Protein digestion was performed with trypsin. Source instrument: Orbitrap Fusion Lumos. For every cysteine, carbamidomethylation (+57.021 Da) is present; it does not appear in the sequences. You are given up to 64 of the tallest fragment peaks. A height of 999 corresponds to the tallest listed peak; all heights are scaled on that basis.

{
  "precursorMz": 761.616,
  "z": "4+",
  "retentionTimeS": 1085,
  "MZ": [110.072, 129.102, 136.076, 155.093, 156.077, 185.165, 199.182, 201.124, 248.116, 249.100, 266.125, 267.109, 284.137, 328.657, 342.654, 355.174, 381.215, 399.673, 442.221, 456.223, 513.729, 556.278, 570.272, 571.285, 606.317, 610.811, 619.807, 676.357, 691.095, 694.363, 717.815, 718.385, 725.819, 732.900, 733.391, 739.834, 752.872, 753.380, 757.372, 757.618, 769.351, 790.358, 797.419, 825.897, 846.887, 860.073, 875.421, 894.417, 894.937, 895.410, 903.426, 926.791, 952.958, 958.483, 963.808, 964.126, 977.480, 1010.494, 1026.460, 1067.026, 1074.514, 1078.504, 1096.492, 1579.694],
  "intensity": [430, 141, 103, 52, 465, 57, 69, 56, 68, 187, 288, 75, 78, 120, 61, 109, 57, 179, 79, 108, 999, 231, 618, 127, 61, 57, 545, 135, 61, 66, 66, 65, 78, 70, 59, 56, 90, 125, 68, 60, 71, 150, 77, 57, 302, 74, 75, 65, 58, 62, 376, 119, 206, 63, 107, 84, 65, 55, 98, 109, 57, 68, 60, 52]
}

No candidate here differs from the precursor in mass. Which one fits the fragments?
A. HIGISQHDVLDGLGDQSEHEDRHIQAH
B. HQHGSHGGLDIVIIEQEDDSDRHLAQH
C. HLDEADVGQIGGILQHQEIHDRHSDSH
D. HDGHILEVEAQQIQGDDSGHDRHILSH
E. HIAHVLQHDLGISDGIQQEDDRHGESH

HQHGSHGGLDIVIIEQEDDSDRHLAQH, labeled B. b and y ions matched: 4 for A, 23 for B, 3 for C, 1 for D and 3 for E.

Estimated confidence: 0.99
Identified fragments: 110.07 H immonium, 156.08 y1+, 248.12 b2-H2O+, 249.10 b2-NH3+, 266.13 b2+, 267.11 y2-NH3+, 284.14 y2+, 342.65 b6++, 355.17 y3+, 381.22 y6++, 399.67 b8++, 456.22 b9++, 513.73 b10++, 570.27 b11++, 610.81 b12-H2O++, 619.81 b12++, 676.36 b13++, 725.82 y12++, 732.90 b14++, 757.37 p-NH3++++, 757.62 p-NH3++++ 13C, 790.36 y13++, 797.42 b15++, 846.89 y14++, 894.42 y15-H2O++, 903.43 y15++, 926.79 y25+++, 952.96 y16++, 1026.46 b10+, 1067.03 y18++, 1078.50 y9+, 1579.69 y13+